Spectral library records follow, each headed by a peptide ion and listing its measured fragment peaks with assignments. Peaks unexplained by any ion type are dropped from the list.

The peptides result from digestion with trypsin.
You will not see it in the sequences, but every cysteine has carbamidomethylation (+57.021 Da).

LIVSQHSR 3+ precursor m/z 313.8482
110.071, 53 [H immonium]; 199.181, 224 [a2]; 200.110, 27 [y3^2]; 213.161, 46 [int(IV)]
227.176, 144 [b2]; 255.139, 39 [y4-18^2]; 255.627, 72 [y4-17^2]; 262.149, 105 [y2]
353.160, 33 [int(SQH)]; 399.211, 193 [y3]; 510.244, 26 [y4-17]; 527.259, 158 [y4]
596.286, 39 [y5-18]; 597.271, 73 [y5-17]; 614.299, 1000 [y5]; 695.365, 66 [y6-18]
713.367, 146 [y6]; 826.453, 171 [y7]; 939.547, 544 [prec]
ID confidence: 0.99

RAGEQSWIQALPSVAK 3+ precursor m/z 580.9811
129.104, 191 [y1-18]; 147.114, 97 [y1]; 159.092, 336 [W immonium]; 201.121, 97 [y2-17]
408.203, 285 [b7^2]; 414.201, 145 [b4]; 501.297, 621 [y5]; 542.279, 289 [b5]
611.306, 191 [b6-18]; 614.396, 572 [y6]; 629.307, 570 [b6]; 685.423, 384 [y7]
787.378, 290 [a7]; 795.457, 149 [y8-18]; 796.456, 196 [y8-17]; 813.482, 529 [y8]
815.385, 1000 [b7]; 926.559, 143 [y9]; 928.446, 132 [b8]; 929.436, 46 [b8 iso1]
1056.538, 97 [b9]
ID confidence: 0.99